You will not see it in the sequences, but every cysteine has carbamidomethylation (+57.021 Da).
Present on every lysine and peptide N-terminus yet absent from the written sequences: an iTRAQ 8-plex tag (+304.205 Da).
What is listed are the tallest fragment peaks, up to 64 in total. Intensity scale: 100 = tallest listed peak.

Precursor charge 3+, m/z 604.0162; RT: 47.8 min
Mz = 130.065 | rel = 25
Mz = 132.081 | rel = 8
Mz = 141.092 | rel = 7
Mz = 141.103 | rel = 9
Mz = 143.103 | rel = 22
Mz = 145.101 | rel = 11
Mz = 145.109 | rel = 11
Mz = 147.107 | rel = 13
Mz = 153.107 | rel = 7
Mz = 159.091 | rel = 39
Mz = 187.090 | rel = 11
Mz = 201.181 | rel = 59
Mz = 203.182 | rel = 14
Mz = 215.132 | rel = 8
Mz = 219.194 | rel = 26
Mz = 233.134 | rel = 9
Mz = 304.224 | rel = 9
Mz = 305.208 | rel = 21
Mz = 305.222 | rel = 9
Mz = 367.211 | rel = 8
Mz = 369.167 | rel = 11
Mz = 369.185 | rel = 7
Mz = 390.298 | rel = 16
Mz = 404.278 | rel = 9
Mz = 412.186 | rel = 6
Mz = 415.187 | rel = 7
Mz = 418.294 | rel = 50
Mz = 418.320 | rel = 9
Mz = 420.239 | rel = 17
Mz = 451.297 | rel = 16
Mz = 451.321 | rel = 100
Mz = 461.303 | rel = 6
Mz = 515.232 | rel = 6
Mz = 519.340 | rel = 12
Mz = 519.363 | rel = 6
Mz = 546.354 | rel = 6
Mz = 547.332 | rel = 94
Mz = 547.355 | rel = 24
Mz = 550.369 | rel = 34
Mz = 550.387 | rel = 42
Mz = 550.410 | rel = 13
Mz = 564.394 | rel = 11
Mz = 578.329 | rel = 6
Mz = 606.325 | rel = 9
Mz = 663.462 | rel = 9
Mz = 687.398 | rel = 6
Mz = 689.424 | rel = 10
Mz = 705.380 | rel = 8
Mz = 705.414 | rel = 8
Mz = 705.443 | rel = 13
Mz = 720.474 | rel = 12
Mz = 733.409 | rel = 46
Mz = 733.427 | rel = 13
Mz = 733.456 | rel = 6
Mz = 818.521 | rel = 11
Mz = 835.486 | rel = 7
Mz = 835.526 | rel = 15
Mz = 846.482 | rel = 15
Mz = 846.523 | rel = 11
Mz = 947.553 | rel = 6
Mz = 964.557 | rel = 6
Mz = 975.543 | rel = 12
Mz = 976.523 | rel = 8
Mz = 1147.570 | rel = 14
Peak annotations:
| m/z | ion |
|---|---|
| 451.321 | y1 |
| 550.387 | y2 |
| 663.462 | y3 |
| 835.526 | y5 |
| 964.557 | y6 |
| 418.294 | b1 |
| 547.332 | b2 |
| 733.427 | b3 |
| 975.543 | b5 |
| 947.553 | y6-NH3 |
| 390.298 | a1 |
| 519.340 | a2 |
| 705.414 | a3 |
| 159.091 | immonium W |
Possible sequences: {"LEWLEN(deam)GIVK": "secure, 98%"}
Mods: deamidation on N6 | Elemental formula: C70[13C]14H136N18[15N]2O23 | Theoretical neutral mass: 1809.0498 Da | Error: -12.7 ppm | Intensity explained: 39% | Backbone bonds with an ion: 8 of 9 | Observed mass: 1809.027 Da

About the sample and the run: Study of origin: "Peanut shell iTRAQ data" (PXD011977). The sample is from Arachis hypogaea. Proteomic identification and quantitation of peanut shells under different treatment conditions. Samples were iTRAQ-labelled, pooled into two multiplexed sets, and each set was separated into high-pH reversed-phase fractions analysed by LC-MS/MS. Sample conditions: run type: fraction series; material: shell; extract: high-pH reversed-phase peptide fraction; itraq channels: mixed treatment conditions. For digestion, trypsin was used. The instrument in this experiment was TripleTOF 5600.